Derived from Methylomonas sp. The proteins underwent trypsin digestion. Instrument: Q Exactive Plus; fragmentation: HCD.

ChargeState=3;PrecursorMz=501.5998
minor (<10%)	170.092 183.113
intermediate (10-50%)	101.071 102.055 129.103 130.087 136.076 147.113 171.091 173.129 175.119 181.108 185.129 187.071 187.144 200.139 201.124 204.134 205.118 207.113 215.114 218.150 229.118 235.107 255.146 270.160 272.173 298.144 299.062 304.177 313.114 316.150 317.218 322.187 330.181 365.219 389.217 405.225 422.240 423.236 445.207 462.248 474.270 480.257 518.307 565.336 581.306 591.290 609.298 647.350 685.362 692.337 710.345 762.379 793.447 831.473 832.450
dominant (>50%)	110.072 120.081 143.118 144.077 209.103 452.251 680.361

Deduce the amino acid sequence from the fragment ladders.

The precursor is at m/z 501.5998, its charge is 3+, and its neutral mass is 1501.778 Da.

y series read C-terminus first; origin at water plus a proton (19.018):
y1 147.113: +128.095 = K
y2 218.150: +71.037 = A
y3 365.219: +147.069 = F
y4 452.251: +87.032 = S
y5 565.336: +113.085 = L/I
y6 680.361: +115.025 = D
y7 793.447: +113.086 = L/I
Difference between MH+ and the last y ion: 709.34 = an unassigned stretch

b series, N-terminal residue first, counted from a proton (1.007):
b2 209.103: +208.096 = a mass that would fit A + H
b3 322.187: +113.084 = L/I
b4 423.236: +101.049 = T
b5 480.257: +57.021 = G
b6 609.298: +129.041 = E
b7 710.345: +101.047 = T

These singly charged ions give only part of the sequence: <208.096>LTGETLDLSFAK. I and L are not distinguished.

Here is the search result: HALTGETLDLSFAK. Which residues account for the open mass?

208.096 Da is HA, whose residues add up to 208.096.
Peptide mass: 1501.778 Da (calculated).

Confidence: 0.99
Peak labels: 102.055 (Imm-E); 110.072 (Imm-H); 120.081 (Imm-F); 129.103 (y1-H2O); 130.087 (y1-NH3); 147.113 (y1); 181.108 (a2); 183.113 (y3^2+); 185.129 (internal AL); 187.071 (internal GE); 200.139 (y2-H2O); 201.124 (y2-NH3); 207.113 (internal SF-CO); 209.103 (b2); 218.150 (y2); 229.118 (internal LD); 235.107 (internal SF); 304.177 (b3-H2O); 316.150 (internal DLS); 322.187 (b3); 365.219 (y3); 405.225 (b4-H2O); 423.236 (b4); 452.251 (y4); 462.248 (b5-H2O); 480.257 (b5); 565.336 (y5); 581.306 (a6); 591.290 (b6-H2O); 609.298 (b6); 680.361 (y6); 692.337 (b7-H2O); 710.345 (b7); 793.447 (y7)